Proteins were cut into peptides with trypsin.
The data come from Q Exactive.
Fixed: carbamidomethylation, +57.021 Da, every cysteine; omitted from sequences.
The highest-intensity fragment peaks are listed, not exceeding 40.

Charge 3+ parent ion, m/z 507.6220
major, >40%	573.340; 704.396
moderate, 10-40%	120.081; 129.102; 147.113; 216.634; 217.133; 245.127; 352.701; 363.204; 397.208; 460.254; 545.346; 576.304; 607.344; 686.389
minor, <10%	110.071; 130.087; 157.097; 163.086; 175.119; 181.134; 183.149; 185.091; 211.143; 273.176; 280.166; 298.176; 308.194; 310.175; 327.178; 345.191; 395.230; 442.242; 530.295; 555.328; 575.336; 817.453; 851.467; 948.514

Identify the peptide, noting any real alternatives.
KFSPIPFPPLSYK
ID confidence: 99%

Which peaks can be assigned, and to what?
[(704.396, "y6"), (573.340, "b5"), (607.344, "y5"), (217.133, "internal PF-CO"), (120.081, "imm F"), (352.701, "y6^2"), (129.102, "y1-H2O"), (460.254, "b4"), (245.127, "internal PF"), (147.113, "y1"), (363.204, "b3"), (545.346, "a5"), (397.208, "y3"), (686.389, "y6-H2O"), (183.149, "internal PI-CO"), (948.514, "y8"), (298.176, "internal SPI"), (395.230, "internal SPIP"), (817.453, "b7"), (555.328, "b5-H2O"), (280.166, "internal SPI-H2O"), (130.087, "y1-NH3"), (851.467, "y7"), (211.143, "internal PI"), (310.175, "y2"), (308.194, "internal PIP"), (157.097, "internal SP-CO"), (185.091, "internal SP"), (345.191, "b3-H2O"), (442.242, "b4-H2O")]